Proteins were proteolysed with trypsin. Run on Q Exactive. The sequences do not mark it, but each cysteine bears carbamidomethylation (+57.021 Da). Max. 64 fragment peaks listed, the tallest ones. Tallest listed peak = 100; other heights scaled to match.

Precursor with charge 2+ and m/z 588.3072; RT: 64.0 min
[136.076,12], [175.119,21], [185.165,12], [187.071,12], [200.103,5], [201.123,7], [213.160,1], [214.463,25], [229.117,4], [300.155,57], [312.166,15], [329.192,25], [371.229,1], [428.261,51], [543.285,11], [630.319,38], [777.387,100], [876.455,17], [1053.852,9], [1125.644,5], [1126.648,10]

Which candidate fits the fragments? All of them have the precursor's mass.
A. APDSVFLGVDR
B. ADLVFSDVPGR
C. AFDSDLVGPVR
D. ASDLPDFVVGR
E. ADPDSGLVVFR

B = ADLVFSDVPGR. Matched b and y ions stand at 1 for A, 9 for B, 2 for C, 1 for D and 2 for E.

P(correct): 0.99
Annotation: 175.119 y1; 185.165 int LV-CO; 187.071 b2; 201.123 int DL-CO; 213.160 int LV; 229.117 int DL; 300.155 b3; 312.166 y3-NH3; 329.192 y3; 428.261 y4; 543.285 y5; 630.319 y6; 777.387 y7; 876.455 y8